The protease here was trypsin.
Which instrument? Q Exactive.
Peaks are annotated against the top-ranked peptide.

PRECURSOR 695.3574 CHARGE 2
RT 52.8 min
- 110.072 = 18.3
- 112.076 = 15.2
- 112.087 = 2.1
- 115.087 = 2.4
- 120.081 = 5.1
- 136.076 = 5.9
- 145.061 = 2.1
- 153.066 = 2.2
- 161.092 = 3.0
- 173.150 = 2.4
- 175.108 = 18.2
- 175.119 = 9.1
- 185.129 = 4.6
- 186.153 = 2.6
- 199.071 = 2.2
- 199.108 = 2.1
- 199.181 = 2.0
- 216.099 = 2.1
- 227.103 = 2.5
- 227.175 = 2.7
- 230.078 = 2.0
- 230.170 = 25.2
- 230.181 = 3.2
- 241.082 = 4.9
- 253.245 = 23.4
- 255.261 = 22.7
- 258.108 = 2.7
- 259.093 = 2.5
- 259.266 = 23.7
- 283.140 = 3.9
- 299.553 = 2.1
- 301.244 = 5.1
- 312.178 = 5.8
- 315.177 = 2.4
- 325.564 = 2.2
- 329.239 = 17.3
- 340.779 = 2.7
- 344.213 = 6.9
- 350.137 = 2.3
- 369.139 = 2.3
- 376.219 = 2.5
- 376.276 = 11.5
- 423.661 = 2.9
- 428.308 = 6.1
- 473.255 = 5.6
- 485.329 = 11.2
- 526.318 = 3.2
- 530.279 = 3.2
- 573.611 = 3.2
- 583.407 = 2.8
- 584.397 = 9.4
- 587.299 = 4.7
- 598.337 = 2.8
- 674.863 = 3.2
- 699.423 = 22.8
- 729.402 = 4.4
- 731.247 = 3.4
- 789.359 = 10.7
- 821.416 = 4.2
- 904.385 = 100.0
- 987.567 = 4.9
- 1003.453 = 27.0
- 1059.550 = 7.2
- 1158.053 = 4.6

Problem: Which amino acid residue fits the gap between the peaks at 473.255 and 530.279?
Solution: The gap comes to 57.024. The residue that fits is glycine (G), residue mass 57.021.

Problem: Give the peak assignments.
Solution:
161.092 → y2
344.213 → b1
473.255 → b2
530.279 → b3
587.299 → b4
789.359 → b6
904.385 → b7
1003.453 → b8
230.170 → cleaved tag

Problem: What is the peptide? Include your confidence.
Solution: (tmt)-NEGGSDDVIIAA
Certainty: 99%
Runners-up: none close

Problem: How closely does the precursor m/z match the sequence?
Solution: theoretical_mz=695.3566; error=+1.2 ppm.

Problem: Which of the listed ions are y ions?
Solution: y2.

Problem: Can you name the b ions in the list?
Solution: b1, b2, b3, b4, b6, b7 and b8.

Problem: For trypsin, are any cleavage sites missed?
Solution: None were missed.